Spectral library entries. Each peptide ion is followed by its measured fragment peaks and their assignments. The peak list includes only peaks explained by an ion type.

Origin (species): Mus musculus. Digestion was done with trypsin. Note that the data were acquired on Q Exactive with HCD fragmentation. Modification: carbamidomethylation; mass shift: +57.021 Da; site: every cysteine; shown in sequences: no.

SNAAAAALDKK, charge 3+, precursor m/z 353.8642
1) 84.081	43 imm K-NH3
2) 86.097	42 imm L/I
3) 87.056	9 imm N
4) 115.087	93 internal-AA-CO
5) 129.102	73 y1-H2O
6) 129.594	10 y2-NH3++
7) 130.086	11 y1-NH3
8) 143.081	100 internal-AA
9) 147.112	22 y1
10) 157.133	9 internal-AL-CO
11) 158.092	14 internal-NA-CO
12) 174.087	11 a2
13) 185.055	27 b2-NH3
14) 185.128	6 internal-AL
15) 186.087	12 internal-NA
16) 202.082	55 b2
17) 214.118	40 internal-AAA
18) 244.129	31 internal-DK
19) 252.162	5 y4++
20) 256.092	14 b3-NH3
21) 257.124	5 internal-NAA
22) 257.196	10 y2-H2O
23) 273.119	12 b3
24) 275.207	69 y2
25) 285.155	10 internal-AAAA
26) 287.681	11 y5++
27) 300.155	8 internal-ALD
28) 323.199	17 y6++
29) 327.129	14 b4-NH3
30) 344.156	5 b4
31) 357.213	6 internal-LDK
32) 358.718	18 y7++
33) 371.193	7 internal-AALD
34) 372.223	6 y3-H2O
35) 390.234	32 y3
36) 394.237	7 y8++
37) 398.165	7 b5-NH3
38) 503.318	33 y4
39) 574.355	54 y5
40) 645.392	43 y6
41) 716.429	30 y7
42) 787.466	8 y8
Confidence in the match: 0.99

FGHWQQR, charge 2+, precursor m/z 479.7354
1) 84.045	11 imm Q-NH3
2) 101.071	7 imm Q
3) 110.071	100 imm H
4) 112.087	10 imm R-NH3
5) 120.080	35 imm F
6) 159.091	6 imm W
7) 175.118	35 y1
8) 205.096	5 b2
9) 303.177	9 y2
10) 324.144	13 b3-H2O
11) 342.155	16 b3
12) 377.690	41 y5++
13) 406.201	13 y6++
14) 413.223	6 y3-H2O
15) 414.209	6 y3-NH3
16) 431.235	25 y3
17) 617.314	90 y4
18) 754.370	9 y5
19) 811.395	7 y6
Confidence in the match: 0.99

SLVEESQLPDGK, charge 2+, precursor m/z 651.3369
1) 101.071	7 imm Q
2) 102.055	30 imm E
3) 129.102	63 y1-H2O
4) 130.086	21 y1-NH3
5) 147.113	38 y1
6) 173.128	97 a2
7) 201.123	100 b2
8) 204.134	25 y2
9) 300.191	15 b3
10) 319.161	10 y3
11) 358.160	13 internal-VEE
12) 398.201	10 y4-H2O
13) 416.214	81 y4
14) 474.182	7 internal-EESQ
15) 529.297	14 y5
16) 744.382	23 y7
17) 873.437	14 y8
18) 984.469	8 y9-H2O
19) 1002.471	14 y9
Confidence in the match: 0.90

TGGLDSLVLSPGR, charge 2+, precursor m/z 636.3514
1) 131.081	8 a2
2) 143.117	15 internal-GL-CO
3) 159.076	31 b2
4) 171.112	10 internal-GL
5) 173.128	5 internal-SL-CO
6) 175.118	15 y1
7) 185.164	6 internal-LV-CO
8) 198.087	4 b3-H2O
9) 201.123	6 internal-SL
10) 213.159	4 internal-LV
11) 216.097	83 b3
12) 228.133	6 internal-GGL
13) 229.118	5 internal-LD
14) 286.139	9 internal-GLD
15) 298.139	6 internal-LDS-H2O
16) 312.166	22 y3-NH3
17) 316.150	6 internal-LDS
18) 329.194	41 y3
19) 343.161	11 internal-GGLD
20) 399.197	7 y4-NH3
21) 416.224	72 y4
22) 426.196	10 b5-H2O
23) 444.208	15 b5
24) 511.294	5 y5-H2O
25) 513.229	9 b6-H2O
26) 529.308	91 y5
27) 531.242	5 b6
28) 616.329	4 a7
29) 626.313	10 b7-H2O
30) 628.376	100 y6
31) 644.323	4 b7
32) 725.380	6 b8-H2O
33) 741.459	38 y7
34) 828.491	61 y8
35) 1056.598	7 y10
36) 1113.625	10 y11
37) 1170.640	4 y12
Confidence in the match: 0.99

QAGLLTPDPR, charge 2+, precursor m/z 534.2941
1) 84.045	14 imm Q-NH3
2) 86.097	58 imm L/I
3) 101.071	3 a1
4) 112.087	5 imm R-NH3
5) 129.065	11 internal-AG
6) 158.092	5 y1-NH3
7) 172.108	5 a2
8) 175.119	24 y1
9) 182.092	3 b2-H2O
10) 183.076	5 b2-NH3
11) 240.097	8 b3-NH3
12) 242.149	4 internal-AGL
13) 257.124	4 b3
14) 272.171	100 y2
15) 352.197	6 b4-H2O
16) 353.180	7 b4-NH3
17) 465.284	4 b5-H2O
18) 484.248	3 y4
19) 698.383	6 y6
20) 778.404	8 b8-H2O
21) 868.482	4 y8
Confidence in the match: 0.99